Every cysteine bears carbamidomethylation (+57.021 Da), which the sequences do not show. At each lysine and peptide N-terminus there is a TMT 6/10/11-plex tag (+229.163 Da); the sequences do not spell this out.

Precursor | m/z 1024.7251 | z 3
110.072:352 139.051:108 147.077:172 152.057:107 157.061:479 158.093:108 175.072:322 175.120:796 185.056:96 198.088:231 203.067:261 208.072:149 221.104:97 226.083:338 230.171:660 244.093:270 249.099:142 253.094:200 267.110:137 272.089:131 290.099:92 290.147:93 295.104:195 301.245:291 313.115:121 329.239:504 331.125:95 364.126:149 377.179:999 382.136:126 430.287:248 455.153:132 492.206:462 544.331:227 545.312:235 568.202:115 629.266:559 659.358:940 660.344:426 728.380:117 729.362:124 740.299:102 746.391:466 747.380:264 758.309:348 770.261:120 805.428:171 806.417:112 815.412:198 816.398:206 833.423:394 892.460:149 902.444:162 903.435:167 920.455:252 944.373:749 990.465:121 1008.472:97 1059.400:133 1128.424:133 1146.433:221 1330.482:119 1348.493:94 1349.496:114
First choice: VTNDSSSSS(+79.97)SSSSSDSDSDGEEHDSDR, doubtful; or VTNDSSSSSS(+79.97)SSSSDSDSDGEEHDSDR, doubtful; or VTNDSSSSSSS(+79.97)SSSDSDSDGEEHDSDR, doubtful; or VTNDSSSSSSSS(+79.97)SSDSDSDGEEHDSDR, doubtful
Peak labels under the best match:
377.179 y3
659.358 b4
175.120 y1
944.373 y8
230.171 cleaved tag
629.266 y5
329.239 b1
157.061 int SS-H2O
746.391 b5
492.206 y4
833.423 b6
110.072 H immonium
758.309 y6
175.072 int SS
301.245 a1
203.067 int DS
920.455 b7
430.287 b2
544.331 b3
1146.433 y10
816.398 b6-NH3
253.094 int HD
815.412 b6-H2O
147.077 int SS-CO
805.428 a6
903.435 b7-NH3
902.444 b7-H2O
364.126 int EHD-H2O
892.460 a7
249.099 int EH-H2O
267.110 int EH
1128.424 y10-H2O
1059.400 y9
455.153 int HDSD
272.089 int DSS-H2O
382.136 int EHD
729.362 b5-NH3
313.115 int TND-H2O
990.465 b8-NH3
1330.482 y12-H2O
728.380 b5-H2O
158.093 y1-NH3
740.299 y6-H2O
185.056 int DS-H2O
331.125 int TND
290.147 y2
290.099 int DSS

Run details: Sample organism: Mus musculus. Recorded for this sample: strain: C57BL/6J; material: pancreatic islets.